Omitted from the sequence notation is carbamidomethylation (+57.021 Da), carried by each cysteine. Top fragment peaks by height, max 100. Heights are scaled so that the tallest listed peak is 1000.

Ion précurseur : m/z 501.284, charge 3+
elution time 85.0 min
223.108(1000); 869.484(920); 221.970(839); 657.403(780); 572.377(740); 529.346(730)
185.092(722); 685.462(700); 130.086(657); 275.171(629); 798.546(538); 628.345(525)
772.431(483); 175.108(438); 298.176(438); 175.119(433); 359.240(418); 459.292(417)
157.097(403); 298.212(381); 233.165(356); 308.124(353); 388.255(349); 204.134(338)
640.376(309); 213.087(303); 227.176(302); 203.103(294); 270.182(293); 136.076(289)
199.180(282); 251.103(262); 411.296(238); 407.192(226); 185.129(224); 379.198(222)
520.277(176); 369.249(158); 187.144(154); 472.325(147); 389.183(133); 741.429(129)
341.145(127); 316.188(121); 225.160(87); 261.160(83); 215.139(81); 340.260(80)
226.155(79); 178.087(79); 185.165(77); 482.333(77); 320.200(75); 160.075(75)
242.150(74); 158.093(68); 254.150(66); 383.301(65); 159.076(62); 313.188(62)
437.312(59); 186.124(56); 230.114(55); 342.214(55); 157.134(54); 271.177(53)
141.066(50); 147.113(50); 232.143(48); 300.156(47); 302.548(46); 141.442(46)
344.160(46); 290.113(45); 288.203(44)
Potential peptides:
1. SYGVLIPDQGIALR | 0.99
Calculated monoisotopic mass: 1500.8300 Da
Explained intensity: 40%
Bonds covered: 12 of 13
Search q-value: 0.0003
Neutral mass: 1500.830 Da
Residues the ladder does not order: S1-Y2
Peak identities:
m/z 175.119: y1
m/z 288.203: y2
m/z 359.240: y3
m/z 472.325: y4
m/z 529.346: y5
m/z 657.403: y6
m/z 772.431: y7
m/z 869.484: y8
m/z 251.103: b2
m/z 308.124: b3
m/z 407.192: b4
m/z 520.277: b5
m/z 158.093: y1-NH3
m/z 271.177: y2-NH3
m/z 342.214: y3-NH3
m/z 640.376: y6-NH3
m/z 290.113: b3-H2O
m/z 389.183: b4-H2O
m/z 223.108: a2
m/z 379.198: a4
m/z 242.150: internal-GIA
m/z 270.182: internal-GVL
m/z 298.212: internal-IAL
m/z 341.145: internal-PDQ
m/z 136.076: imm Y
Likely interfering peptide: TTLLLALAGK/2 at m/z 500.82, with y1 147.113, b2 203.103, y2 204.134, y3 275.171, b3 316.188, y4 388.255, y5 459.292, y6 572.377, y7 685.462, y8 798.546

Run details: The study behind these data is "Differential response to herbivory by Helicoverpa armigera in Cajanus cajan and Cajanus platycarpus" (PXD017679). The sample originates from Cajanus cajan. The proteins were cleaved with trypsin. These spectra were measured on Q Exactive HF.